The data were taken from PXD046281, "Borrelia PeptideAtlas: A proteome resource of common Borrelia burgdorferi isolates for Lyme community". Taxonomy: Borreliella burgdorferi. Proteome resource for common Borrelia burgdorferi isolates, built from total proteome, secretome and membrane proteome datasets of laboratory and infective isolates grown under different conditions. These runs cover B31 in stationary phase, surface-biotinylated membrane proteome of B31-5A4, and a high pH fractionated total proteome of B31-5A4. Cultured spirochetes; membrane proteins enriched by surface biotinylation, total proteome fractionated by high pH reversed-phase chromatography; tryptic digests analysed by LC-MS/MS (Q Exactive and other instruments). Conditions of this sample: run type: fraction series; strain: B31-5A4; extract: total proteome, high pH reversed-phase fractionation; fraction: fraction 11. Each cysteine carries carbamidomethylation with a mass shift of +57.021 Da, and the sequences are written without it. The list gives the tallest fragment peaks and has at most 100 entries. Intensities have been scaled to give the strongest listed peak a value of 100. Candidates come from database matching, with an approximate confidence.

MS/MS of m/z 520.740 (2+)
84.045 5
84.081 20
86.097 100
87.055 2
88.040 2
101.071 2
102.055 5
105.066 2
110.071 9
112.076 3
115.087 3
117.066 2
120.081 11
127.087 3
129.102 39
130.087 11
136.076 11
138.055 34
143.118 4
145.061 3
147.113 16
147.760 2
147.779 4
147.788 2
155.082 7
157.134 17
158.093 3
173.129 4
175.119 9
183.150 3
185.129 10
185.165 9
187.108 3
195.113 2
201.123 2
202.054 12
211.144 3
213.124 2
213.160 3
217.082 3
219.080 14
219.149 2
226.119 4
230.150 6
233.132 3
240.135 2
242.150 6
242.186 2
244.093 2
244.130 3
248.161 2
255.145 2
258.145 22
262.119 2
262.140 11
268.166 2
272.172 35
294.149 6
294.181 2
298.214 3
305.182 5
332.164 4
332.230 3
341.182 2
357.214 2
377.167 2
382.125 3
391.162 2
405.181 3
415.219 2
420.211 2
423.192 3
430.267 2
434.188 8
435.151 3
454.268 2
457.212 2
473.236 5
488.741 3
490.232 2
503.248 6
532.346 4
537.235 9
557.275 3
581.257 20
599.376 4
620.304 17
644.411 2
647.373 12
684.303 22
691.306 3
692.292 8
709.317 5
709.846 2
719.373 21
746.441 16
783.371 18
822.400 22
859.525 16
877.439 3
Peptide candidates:
* AM(ox)LQFGDDK (confidence 99%)
Modifications: oxidation on M2; Calculated mass: 1039.4644 Da; Observed mass: 1039.465 Da
Peak annotations:
y(1)	147.11
y(2)	262.14
y(3)	377.17
y(4)	434.19
y(5)	581.26
y(6)	709.32
y(7)	822.40
b(2)	219.08
b(3)	332.16
y(1)-H2O	129.10
y(1)-NH3	130.09
y(2)-H2O	244.13
y(6)-H2O	691.31
y(6)-NH3	692.29
b(2)-CH4SO	155.08
b(3)-CH4SO	268.17
precursor-CH4SO++	488.74
int(FGDD)	435.15
Q-NH3 immonium	84.05
K-NH3 immonium	84.08
L/I immonium	86.10
D immonium	88.04
Q immonium	101.07
F immonium	120.08